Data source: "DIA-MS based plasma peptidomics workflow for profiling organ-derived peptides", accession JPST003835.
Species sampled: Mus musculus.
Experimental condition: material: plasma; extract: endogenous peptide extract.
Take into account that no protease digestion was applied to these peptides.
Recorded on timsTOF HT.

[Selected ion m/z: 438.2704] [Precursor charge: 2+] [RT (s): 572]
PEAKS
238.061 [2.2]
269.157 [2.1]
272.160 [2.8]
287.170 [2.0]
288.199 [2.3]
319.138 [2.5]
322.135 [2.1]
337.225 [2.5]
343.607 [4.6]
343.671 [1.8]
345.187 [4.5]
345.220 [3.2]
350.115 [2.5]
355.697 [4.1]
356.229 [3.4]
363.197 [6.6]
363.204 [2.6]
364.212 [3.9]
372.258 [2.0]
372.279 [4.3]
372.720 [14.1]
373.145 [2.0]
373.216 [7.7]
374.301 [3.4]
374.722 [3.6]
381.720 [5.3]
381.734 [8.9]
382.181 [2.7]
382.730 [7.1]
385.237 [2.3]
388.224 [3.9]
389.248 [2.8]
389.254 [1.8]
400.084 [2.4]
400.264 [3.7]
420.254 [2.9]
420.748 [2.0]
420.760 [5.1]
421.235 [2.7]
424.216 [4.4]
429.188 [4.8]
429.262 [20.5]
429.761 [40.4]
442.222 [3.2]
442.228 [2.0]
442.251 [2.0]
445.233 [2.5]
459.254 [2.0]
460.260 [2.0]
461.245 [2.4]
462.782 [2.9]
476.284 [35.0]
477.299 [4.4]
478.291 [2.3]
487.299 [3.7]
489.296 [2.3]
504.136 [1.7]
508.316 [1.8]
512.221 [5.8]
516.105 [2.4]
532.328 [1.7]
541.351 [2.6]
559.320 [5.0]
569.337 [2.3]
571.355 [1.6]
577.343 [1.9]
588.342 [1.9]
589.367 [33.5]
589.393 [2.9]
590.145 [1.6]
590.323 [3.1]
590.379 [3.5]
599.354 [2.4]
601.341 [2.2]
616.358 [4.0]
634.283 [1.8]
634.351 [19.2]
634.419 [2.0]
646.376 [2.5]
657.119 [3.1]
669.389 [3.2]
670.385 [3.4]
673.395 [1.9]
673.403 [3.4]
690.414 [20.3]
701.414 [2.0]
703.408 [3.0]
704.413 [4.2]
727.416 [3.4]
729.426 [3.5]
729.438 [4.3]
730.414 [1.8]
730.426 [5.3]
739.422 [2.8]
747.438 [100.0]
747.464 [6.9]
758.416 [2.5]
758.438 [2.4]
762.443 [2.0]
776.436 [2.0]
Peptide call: KGTISTRL
How sure: 99%
Calculated monoisotopic mass: 874.5236 Da
Cleavages seen: 7 of 7
Protein: Perilipin-1 (Plin1, Q8CGN5)
Stretches of unproven order: none
Fragment matches: b3-H2O at 269.16 | int(GTI) at 272.16 | b3 at 287.17 | y2 at 288.20 | int(STR) at 345.19 | b7-NH3²⁺ at 364.21 | b7²⁺ at 372.72 | y3 at 389.25 | prec-H2O²⁺ at 429.26 | prec-NH3²⁺ at 429.76 | y4-NH3 at 459.25 | y4 at 476.28 | y5-H2O at 571.36 | b6 at 588.34 | y5 at 589.37 | y6-NH3 at 673.40 | y6 at 690.41 | b7-NH3 at 727.42 | y7-H2O at 729.43 | y7-NH3 at 730.41 | y7 at 747.44